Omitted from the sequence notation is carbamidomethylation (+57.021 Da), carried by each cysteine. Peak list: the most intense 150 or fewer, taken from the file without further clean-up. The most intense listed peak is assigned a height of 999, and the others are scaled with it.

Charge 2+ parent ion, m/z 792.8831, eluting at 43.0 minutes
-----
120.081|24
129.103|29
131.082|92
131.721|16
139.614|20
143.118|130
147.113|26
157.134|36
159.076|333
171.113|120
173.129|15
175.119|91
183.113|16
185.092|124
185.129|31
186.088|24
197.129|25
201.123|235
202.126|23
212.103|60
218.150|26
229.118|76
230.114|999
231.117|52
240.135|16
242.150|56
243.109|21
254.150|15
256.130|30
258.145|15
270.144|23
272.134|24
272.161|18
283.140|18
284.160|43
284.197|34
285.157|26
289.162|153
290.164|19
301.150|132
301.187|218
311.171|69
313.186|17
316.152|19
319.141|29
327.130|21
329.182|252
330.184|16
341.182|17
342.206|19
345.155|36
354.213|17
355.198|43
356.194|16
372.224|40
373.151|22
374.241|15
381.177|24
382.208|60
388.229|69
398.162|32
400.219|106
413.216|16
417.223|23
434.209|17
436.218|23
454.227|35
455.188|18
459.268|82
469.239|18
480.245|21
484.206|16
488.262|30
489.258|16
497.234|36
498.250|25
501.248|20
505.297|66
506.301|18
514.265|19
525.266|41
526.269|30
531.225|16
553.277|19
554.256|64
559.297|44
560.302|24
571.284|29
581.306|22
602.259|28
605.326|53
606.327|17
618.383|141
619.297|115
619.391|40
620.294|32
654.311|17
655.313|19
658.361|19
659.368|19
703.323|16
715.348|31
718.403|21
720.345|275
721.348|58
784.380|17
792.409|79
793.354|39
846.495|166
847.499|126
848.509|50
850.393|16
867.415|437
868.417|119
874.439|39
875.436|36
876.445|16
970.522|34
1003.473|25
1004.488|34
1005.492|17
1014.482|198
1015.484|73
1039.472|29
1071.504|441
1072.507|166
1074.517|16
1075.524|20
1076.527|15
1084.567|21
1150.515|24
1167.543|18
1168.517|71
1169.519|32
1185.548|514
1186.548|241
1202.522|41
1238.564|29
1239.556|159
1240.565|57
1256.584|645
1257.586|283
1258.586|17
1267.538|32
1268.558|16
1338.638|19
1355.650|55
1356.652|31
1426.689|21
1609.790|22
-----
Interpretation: SAAVANGFFTCAVNR
Confidence in the match: 99%
Elemental formula: C68H105N21O21S | Precursor error: +0.1 ppm | Matched intensity: 70% | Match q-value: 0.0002 | Protein match: Beta-ureidopropionase (PSYICH_LOCUS4799, A0A9P0G6J3) | Stretches of unproven order: S1-A2
Annotation: 175.119 -> y1+; 289.162 -> y2+; 388.229 -> y3+; 459.268 -> y4+; 619.297 -> y5+; 720.345 -> y6+; 867.415 -> y7+; 434.209 -> y7++; 1014.482 -> y8+; 1071.504 -> y9+; 1185.548 -> y10+; 1256.584 -> y11+; 1355.650 -> y12+; 1426.689 -> y13+; 159.076 -> b2+; 230.114 -> b3+; 329.182 -> b4+; 400.219 -> b5+; 514.265 -> b6+; 571.284 -> b7+; 272.134 -> y2-NH3+; 703.323 -> y6-NH3+; 850.393 -> y7-NH3+; 1167.543 -> y10-H2O+; 1168.517 -> y10-NH3+; 1238.564 -> y11-H2O+; 1239.556 -> y11-NH3+; 1338.638 -> y12-NH3+; 212.103 -> b3-H2O+; 311.171 -> b4-H2O+; 382.208 -> b5-H2O+; 497.234 -> b6-NH3+; 553.277 -> b7-H2O+; 554.256 -> b7-NH3+; 131.082 -> a2+; 301.187 -> a4+; 372.224 -> a5+; 143.118 -> AV-CO internal; 171.113 -> AV internal; 186.088 -> AN internal; 242.150 -> AAV internal; 243.109 -> ANG internal; 285.157 -> VAN internal; 313.186 -> AAVA internal; 319.141 -> NGF internal; 356.194 -> AVAN internal; 120.081 -> immonium F; 231.117 -> b3+ 13C; 290.164 -> y2+ 13C; 330.184 -> b4+ 13C; 721.348 -> y6+ 13C; 868.417 -> y7+ 13C; 1015.484 -> y8+ 13C; 1072.507 -> y9+ 13C; 1169.519 -> y10-NH3+ 13C; 1186.548 -> y10+ 13C; 1240.565 -> y11-NH3+ 13C; 1257.586 -> y11+ 13C; 1258.586 -> y11+ 13C2; 1356.652 -> y12+ 13C

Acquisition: The sample analysed here came from Psylliodes chrysocephalus. Recorded for this sample: material: whole body, adult females (pool of 4). The sample was digested using trypsin. Which instrument and fragmentation? Q Exactive and HCD.